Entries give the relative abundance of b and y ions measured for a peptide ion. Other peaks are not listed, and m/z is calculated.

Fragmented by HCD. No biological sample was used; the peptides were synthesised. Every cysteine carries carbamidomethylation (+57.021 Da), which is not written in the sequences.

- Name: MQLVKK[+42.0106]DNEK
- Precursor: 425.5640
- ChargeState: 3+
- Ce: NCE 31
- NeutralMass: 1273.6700
147.113 ... 31 <y_1>
260.106 ... 41 <b_2>
276.155 ... 7 <y_2>
390.198 ... 30 <y_3>
402.217 ... 69 <y_6++>
451.751 ... 56 <y_7++>
505.225 ... 41 <y_4>
508.293 ... 55 <y_8++>
572.322 ... 24 <y_9++>
675.331 ... 93 <y_5>
803.426 ... 100 <y_6>
885.486 ... 6 <b_7>
902.494 ... 41 <y_7>
1015.578 ... 4 <y_8>

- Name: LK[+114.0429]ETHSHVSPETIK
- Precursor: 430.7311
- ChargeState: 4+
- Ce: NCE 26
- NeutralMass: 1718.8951
147.113 ... 17 <y_1>
260.197 ... 5 <y_2>
294.174 ... 64 <y_5++>
316.495 ... 6 <b_7+++>
337.690 ... 13 <y_6++>
349.517 ... 6 <b_8+++>
356.229 ... 2 <b_2>
361.245 ... 17 <y_3>
378.528 ... 52 <b_9+++>
378.868 ... 20 <y_10+++>
410.879 ... 6 <b_10+++>
412.551 ... 11 <y_11+++>
453.893 ... 4 <b_11+++>
474.238 ... 67 <b_7++>
487.576 ... 4 <b_12+++>
490.287 ... 15 <y_4>
499.269 ... 7 <y_9++>
523.773 ... 19 <b_8++>
567.289 ... 34 <b_9++>
567.799 ... 23 <y_10++>
587.340 ... 100 <y_5>
618.323 ... 7 <y_11++>
674.372 ... 38 <y_6>
680.336 ... 10 <b_11++>
682.844 ... 18 <y_12++>
730.860 ... 9 <b_12++>
773.440 ... 4 <y_7>

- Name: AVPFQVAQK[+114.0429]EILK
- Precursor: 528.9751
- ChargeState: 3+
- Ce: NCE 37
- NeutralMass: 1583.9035
147.113 ... 66 <y_1>
171.113 ... 66 <b_2>
260.197 ... 52 <y_2>
502.324 ... 43 <y_4>
543.293 ... 37 <b_5>
642.361 ... 9 <b_6>
659.380 ... 7 <y_10++>
707.906 ... 11 <y_11++>
744.461 ... 64 <y_5>
872.520 ... 31 <y_6>
943.557 ... 100 <y_7>
1042.625 ... 69 <y_8>
1170.684 ... 32 <y_9>
1317.753 ... 13 <y_10>

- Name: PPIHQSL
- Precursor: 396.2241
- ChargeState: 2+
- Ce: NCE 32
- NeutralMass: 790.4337
110.071 ... 51 <Imm-H>
132.102 ... 57 <y_1>
219.134 ... 40 <y_2>
223.132 ... 13 <b_4++>
287.161 ... 62 <b_5++>
308.197 ... 16 <b_3>
330.677 ... 31 <b_6++>
347.193 ... 9 <y_3>
347.698 ... 16 <y_6++>
445.256 ... 100 <b_4>
484.251 ... 41 <y_4>
573.314 ... 17 <b_5>
597.336 ... 8 <y_5>
660.346 ... 11 <b_6>
694.388 ... 58 <y_6>

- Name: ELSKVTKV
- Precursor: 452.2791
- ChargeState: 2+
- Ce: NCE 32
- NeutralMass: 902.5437
118.086 ... 43 <y_1>
243.134 ... 18 <b_2>
246.181 ... 44 <y_2>
287.700 ... 8 <y_5++>
330.166 ... 4 <b_3>
331.216 ... 20 <y_6++>
347.229 ... 48 <y_3>
387.758 ... 21 <y_7++>
393.740 ... 65 <b_7++>
446.297 ... 36 <y_4>
458.261 ... 4 <b_4>
557.329 ... 18 <b_5>
574.392 ... 23 <y_5>
658.377 ... 15 <b_6>
661.424 ... 100 <y_6>
774.508 ... 11 <y_7>
786.472 ... 32 <b_7>

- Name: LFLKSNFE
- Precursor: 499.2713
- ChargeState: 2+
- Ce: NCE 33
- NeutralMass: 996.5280
148.060 ... 36 <y_1>
261.160 ... 42 <b_2>
295.129 ... 24 <y_2>
374.244 ... 3 <b_3>
409.172 ... 2 <y_3>
496.204 ... 9 <y_4>
502.339 ... 2 <b_4>
589.371 ... 4 <b_5>
624.299 ... 39 <y_5>
703.414 ... 16 <b_6>
737.383 ... 100 <y_6>
850.482 ... 6 <b_7>
884.451 ... 28 <y_7>

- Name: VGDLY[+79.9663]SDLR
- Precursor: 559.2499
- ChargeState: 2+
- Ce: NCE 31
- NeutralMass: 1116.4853
157.097 ... 17 <b_2>
175.119 ... 14 <y_1>
272.124 ... 47 <b_3>
288.203 ... 81 <y_2>
385.208 ... 3 <b_4>
403.230 ... 8 <y_3>
423.691 ... 26 <y_6++>
481.205 ... 9 <y_7++>
490.262 ... 37 <y_4>
509.716 ... 6 <y_8++>
628.238 ... 4 <b_5>
715.270 ... 3 <b_6>
733.292 ... 92 <y_5>
830.297 ... 4 <b_7>
846.376 ... 41 <y_6>
943.381 ... 3 <b_8>
961.403 ... 32 <y_7>
1018.424 ... 100 <y_8>

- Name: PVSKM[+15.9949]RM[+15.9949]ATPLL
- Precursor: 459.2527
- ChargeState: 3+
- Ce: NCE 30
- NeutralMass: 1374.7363
132.102 ... 100 <y_1>
197.128 ... 27 <b_2>
245.186 ... 6 <y_2>
284.160 ... 6 <b_3>
342.239 ... 5 <y_3>
467.236 ... 5 <b_8++>
517.760 ... 82 <b_9++>
566.286 ... 15 <b_10++>
622.828 ... 40 <b_11++>
1034.512 ... 4 <b_9>

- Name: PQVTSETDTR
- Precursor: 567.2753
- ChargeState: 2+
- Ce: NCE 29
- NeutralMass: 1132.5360
175.119 ... 1 <y_1>
226.119 ... 100 <b_2>
276.167 ... 62 <y_2>
325.187 ... 30 <b_3>
405.185 ... 2 <y_7++>
426.235 ... 6 <b_4>
492.241 ... 8 <y_4>
621.284 ... 8 <y_5>
708.316 ... 24 <y_6>
809.364 ... 74 <y_7>
858.384 ... 13 <b_8>
908.432 ... 97 <y_8>
1036.491 ... 19 <y_9>

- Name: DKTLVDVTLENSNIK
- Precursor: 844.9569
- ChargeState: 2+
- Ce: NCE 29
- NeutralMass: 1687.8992
244.129 ... 40 <b_2>
345.177 ... 40 <b_3>
458.261 ... 20 <b_4>
557.329 ... 40 <b_5>
575.315 ... 20 <y_5>
817.441 ... 20 <y_7>
918.489 ... 80 <y_8>
1017.557 ... 40 <y_9>
1132.584 ... 100 <y_10>
1231.653 ... 80 <y_11>
1344.737 ... 40 <y_12>
1445.785 ... 40 <y_13>

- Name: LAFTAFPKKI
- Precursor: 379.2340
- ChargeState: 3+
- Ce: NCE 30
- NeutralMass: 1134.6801
132.102 ... 9 <y_1>
185.128 ... 32 <b_2>
243.176 ... 8 <y_4++>
260.197 ... 46 <y_2>
316.710 ... 9 <y_5++>
332.197 ... 2 <b_3>
352.229 ... 6 <y_6++>
388.292 ... 15 <y_3>
402.753 ... 25 <y_7++>
476.287 ... 17 <y_8++>
485.345 ... 100 <y_4>
502.800 ... 8 <b_9++>
504.282 ... 1 <b_5>
511.805 ... 6 <y_9++>
632.413 ... 36 <y_5>
703.450 ... 35 <y_6>
804.498 ... 44 <y_7>

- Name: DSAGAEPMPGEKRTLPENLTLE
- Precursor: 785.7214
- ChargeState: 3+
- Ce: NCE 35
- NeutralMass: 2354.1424
148.060 ... 100 <y_1>
203.066 ... 47 <b_2>
261.145 ... 98 <y_2>
274.103 ... 12 <b_3>
331.125 ... 46 <b_4>
362.192 ... 9 <y_3>
402.162 ... 44 <b_5>
531.205 ... 28 <b_6>
628.257 ... 3 <b_7>
759.298 ... 7 <b_8>
798.933 ... 24 <y_14++>
815.415 ... 7 <y_7>
864.453 ... 4 <y_15++>
883.923 ... 5 <b_17++>
912.980 ... 17 <y_16++>
940.944 ... 17 <b_18++>
977.501 ... 6 <y_17++>
997.486 ... 6 <b_19++>
1041.530 ... 13 <y_19++>
1048.010 ... 7 <b_20++>
1077.049 ... 6 <y_20++>